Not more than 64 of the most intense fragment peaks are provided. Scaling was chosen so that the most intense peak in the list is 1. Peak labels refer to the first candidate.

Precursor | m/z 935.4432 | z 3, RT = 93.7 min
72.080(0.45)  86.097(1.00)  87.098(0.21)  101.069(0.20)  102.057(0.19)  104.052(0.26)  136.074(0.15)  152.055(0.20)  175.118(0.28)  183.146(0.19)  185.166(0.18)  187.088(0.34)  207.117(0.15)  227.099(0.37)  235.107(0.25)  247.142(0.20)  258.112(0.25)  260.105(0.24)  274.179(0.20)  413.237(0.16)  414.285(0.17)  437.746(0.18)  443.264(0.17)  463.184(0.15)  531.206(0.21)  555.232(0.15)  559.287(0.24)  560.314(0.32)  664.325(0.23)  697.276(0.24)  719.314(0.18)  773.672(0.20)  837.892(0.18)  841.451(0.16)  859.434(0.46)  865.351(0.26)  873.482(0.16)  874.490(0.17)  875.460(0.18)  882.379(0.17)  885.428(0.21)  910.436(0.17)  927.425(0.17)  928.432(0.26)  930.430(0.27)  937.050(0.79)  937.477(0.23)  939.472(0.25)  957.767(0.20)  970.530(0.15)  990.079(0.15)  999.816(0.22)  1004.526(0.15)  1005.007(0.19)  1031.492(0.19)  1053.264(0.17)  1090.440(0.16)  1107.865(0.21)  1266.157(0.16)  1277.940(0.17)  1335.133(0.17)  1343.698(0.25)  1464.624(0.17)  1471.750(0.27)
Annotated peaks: 175.118 [y1 +R]; 560.314 [y5]; 873.482 [y8 +AEI]; 1004.526 [y9 +M]; 1343.698 [y12 +PEI]; 1471.750 [y13 +Q]; 258.112 [b3 +DAA]; 72.080 [Imm-V]; 86.097 [Imm-L/I]; 101.069 [Imm-Q]; 104.052 [Imm-M]; 136.074 [Imm-Y]; 874.490 [y8 iso1]
Match: DAAYQFMDFLMQPEIMAEITNAVR
Chance of being right: 45%
Could also be: DAAYKFMDFLMQPEIMAEITNAVR - 5%; DAAYEFMNFLMQPEIMAEITNAVR - 5%

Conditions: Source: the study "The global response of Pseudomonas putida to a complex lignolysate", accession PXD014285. Sample species: Pseudomonas putida KT2440. Sample conditions: strain: KT2440; material: cell pellet; time: 10 hours. The proteins were cleaved with trypsin. Acquisition was done on 6550 iFunnel Q-TOF LC/MS.